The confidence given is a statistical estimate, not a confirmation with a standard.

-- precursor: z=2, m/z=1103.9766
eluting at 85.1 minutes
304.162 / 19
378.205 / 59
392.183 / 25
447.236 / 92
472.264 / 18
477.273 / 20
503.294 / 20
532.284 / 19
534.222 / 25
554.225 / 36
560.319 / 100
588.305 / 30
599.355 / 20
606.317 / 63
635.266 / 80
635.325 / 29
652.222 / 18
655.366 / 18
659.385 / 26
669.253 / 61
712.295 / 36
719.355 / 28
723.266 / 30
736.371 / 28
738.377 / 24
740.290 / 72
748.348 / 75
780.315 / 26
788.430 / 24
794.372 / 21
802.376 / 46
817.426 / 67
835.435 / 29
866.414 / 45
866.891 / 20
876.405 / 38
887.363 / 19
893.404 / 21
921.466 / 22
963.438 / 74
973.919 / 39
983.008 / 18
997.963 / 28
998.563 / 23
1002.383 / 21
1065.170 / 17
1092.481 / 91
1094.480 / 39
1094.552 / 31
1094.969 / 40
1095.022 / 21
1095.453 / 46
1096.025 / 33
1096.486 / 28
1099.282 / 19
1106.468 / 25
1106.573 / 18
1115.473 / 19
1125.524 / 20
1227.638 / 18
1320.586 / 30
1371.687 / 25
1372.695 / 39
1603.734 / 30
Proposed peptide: FNYEDAFDLESQLTDDER 99%
Mods: none; Calculated mass: 2205.9338 Da; Mass error: +2.2 ppm; Share of listed intensity explained: 37%; Cleavages seen: 12 of 17; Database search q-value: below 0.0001; From protein: glutaryl-CoA dehydrogenase (ETF) (BJG266_LOCUS4418, A0A815M2B0); Residues the ladder does not order: F1-E4, E17-R18
Peaks accounted for: y2 (304.162), y4 (534.222), b4 (554.225), y5 (635.266), b5-17 (652.222), b5 (669.253), a6 (712.295), b6-17 (723.266), b6 (740.290), y6 (748.348), y7 (876.405), b7 (887.363), y8 (963.438), b8 (1002.383), y9 (1092.481), parent-18^2 (1094.969), parent-17^2 (1095.453), b9 (1115.473), y11 (1320.586)

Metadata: Source organism: Adineta vaga. Recorded for this sample: material: whole animal soluble protein extract. Digested with trypsin. Run on timsTOF Pro.